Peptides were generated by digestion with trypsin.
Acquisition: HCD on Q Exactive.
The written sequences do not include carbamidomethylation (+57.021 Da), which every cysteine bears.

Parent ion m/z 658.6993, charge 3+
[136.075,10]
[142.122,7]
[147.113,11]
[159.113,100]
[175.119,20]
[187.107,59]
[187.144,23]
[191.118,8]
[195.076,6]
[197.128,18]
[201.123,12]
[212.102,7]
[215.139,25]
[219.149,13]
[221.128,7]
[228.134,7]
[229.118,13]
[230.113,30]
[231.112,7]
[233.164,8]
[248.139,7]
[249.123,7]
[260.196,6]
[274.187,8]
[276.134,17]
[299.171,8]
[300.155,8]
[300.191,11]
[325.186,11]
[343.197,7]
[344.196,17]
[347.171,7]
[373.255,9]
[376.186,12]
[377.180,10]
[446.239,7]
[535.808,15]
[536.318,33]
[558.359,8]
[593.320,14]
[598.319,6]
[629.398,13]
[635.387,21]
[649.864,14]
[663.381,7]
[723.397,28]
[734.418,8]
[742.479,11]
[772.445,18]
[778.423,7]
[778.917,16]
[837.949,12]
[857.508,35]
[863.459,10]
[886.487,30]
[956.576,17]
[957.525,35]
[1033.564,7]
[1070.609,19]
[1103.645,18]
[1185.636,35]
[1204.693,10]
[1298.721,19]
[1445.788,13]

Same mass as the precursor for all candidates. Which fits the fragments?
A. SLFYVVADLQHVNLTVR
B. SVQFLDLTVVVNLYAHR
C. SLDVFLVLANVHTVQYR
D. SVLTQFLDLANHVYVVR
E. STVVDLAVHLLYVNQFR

The answer is D, SVLTQFLDLANHVYVVR. Matching b and y ions: 3 for A, 4 for B, 2 for C, 19 for D and 1 for E.

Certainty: 99%
Explained peaks: {"a2": 159.113, "b2": 187.107, "y8": 957.525, "y10": 1185.636, "y4": 536.318, "int(TQ)": 230.113, "y7": 886.487, "y12²⁺": 723.397, "int(LT)": 215.139, "int(LT-CO)": 187.144, "y5": 635.387, "y1": 175.119, "y11": 1298.721, "y9": 1070.609, "y6": 772.445, "int(LT-H2O)": 197.128, "int(QF)": 276.134, "y13-NH3²⁺": 778.917, "y9²⁺": 535.808, "y11²⁺": 649.864, "y10²⁺": 593.320, "y12": 1445.788, "int(LD)": 229.118, "y14²⁺": 837.949, "int(LD-CO)": 201.123, "int(FLD)": 376.186, "int(LTQ-H2O)": 325.186, "b3": 300.191, "int(TQF)": 377.180, "imm(Y)": 136.075, "y3": 373.255, "y2": 274.187, "int(DLA)": 300.155, "int(LAN)": 299.171, "int(LTQ)": 343.197, "int(QF-CO)": 248.139, "y13-H2O²⁺": 778.423, "int(TQ-H2O)": 212.102}